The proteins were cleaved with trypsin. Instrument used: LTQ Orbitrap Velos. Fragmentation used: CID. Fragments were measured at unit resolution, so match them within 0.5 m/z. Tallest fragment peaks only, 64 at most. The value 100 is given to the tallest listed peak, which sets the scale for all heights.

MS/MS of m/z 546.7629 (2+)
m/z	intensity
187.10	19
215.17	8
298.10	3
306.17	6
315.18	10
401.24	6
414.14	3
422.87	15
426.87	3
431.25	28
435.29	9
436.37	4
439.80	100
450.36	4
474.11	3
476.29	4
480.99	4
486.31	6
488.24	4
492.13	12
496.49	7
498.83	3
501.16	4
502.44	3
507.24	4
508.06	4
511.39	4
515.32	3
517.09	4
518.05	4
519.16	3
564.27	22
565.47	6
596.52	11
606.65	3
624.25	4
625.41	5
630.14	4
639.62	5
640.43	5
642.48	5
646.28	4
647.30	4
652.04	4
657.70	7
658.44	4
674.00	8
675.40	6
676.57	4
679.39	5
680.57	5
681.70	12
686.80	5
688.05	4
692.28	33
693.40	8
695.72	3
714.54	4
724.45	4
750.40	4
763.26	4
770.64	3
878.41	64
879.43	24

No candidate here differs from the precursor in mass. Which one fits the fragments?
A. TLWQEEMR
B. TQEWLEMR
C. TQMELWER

Final answer: A, TLWQEEMR.

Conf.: confident, 99%
Explained peaks: 306.17 y2, 435.29 y3, 564.27 y4, 692.28 y5, 878.41 y6, 439.80 y6^2+, 215.17 b2, 401.24 b3, 658.44 b5, 187.10 a2, 565.47 y4 iso1, 693.40 y5 iso1, 879.43 y6 iso1